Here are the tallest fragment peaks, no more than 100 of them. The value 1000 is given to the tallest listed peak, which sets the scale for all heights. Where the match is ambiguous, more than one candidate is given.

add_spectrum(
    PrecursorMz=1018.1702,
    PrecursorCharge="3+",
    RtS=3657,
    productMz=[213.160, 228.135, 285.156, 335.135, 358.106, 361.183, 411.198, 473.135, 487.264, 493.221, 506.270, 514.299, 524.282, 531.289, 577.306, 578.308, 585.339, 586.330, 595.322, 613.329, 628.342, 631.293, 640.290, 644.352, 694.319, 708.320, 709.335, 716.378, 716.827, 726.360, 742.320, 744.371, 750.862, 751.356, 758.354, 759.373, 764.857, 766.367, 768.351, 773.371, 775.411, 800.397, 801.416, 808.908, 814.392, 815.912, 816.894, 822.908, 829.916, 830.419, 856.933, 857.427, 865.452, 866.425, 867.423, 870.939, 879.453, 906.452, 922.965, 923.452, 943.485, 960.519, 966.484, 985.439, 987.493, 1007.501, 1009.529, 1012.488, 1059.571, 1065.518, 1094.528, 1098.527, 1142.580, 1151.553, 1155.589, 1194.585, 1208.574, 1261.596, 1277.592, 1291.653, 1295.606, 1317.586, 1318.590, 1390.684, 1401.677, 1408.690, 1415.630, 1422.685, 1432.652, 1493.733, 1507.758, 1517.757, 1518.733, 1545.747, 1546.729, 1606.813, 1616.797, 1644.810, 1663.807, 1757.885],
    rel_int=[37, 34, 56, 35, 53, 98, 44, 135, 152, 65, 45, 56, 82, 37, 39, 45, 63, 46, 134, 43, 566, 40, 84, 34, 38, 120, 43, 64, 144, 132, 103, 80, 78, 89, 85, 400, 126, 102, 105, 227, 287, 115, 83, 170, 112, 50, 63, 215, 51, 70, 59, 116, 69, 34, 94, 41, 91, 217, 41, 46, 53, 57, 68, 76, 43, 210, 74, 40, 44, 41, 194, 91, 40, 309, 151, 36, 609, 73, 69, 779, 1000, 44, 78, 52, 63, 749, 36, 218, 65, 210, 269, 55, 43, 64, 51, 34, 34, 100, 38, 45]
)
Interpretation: C(+39.99)DVDIRKDLYGNIVLSGGSTMFPGIADR, probability 0.70; alternatively something unlisted, probability 0.30
Observed mass: 3051.489 Da
Peak identities: 213.160 (internal IV) | 228.135 (internal NI) | 285.156 (internal GNI) | 335.135 (internal YGN) | 358.106 (b3) | 361.183 (y3) | 473.135 (b4) | 493.221 (b8²⁺) | 531.289 (y5) | 628.342 (y6) | 631.293 (b10²⁺) | 708.320 (b12-NH3²⁺) | 716.827 (b12²⁺) | 742.320 (b6) | 764.857 (b13-NH3²⁺) | 773.371 (b13²⁺) | 775.411 (y7) | 814.392 (b14-NH3²⁺) | 822.908 (b14²⁺) | 870.939 (b15-NH3²⁺) | 879.453 (b15²⁺) | 906.452 (y8) | 922.965 (b16²⁺) | 985.439 (b8) | 1007.501 (y9) | 1012.488 (precursor-NH3³⁺) | 1065.518 (b20-NH3²⁺) | 1094.528 (y10) | 1098.527 (b9) | 1151.553 (y11) | 1208.574 (y12) | 1261.596 (b10) | 1277.592 (y13-H2O) | 1295.606 (y13) | 1390.684 (y14-H2O) | 1408.690 (y14) | 1415.630 (b12-NH3) | 1432.652 (b12) | 1507.758 (y15) | 1545.747 (b13) | 1644.810 (b14) | 1757.885 (b15)

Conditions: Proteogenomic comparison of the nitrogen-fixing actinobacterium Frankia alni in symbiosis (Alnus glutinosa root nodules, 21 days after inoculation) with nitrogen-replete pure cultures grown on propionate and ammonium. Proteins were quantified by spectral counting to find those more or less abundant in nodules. Sample conditions: organism: Frankia alni; strain: ACN14a. The protein sample was treated with trypsin for digestion. The instrument in this experiment was Q Exactive HF.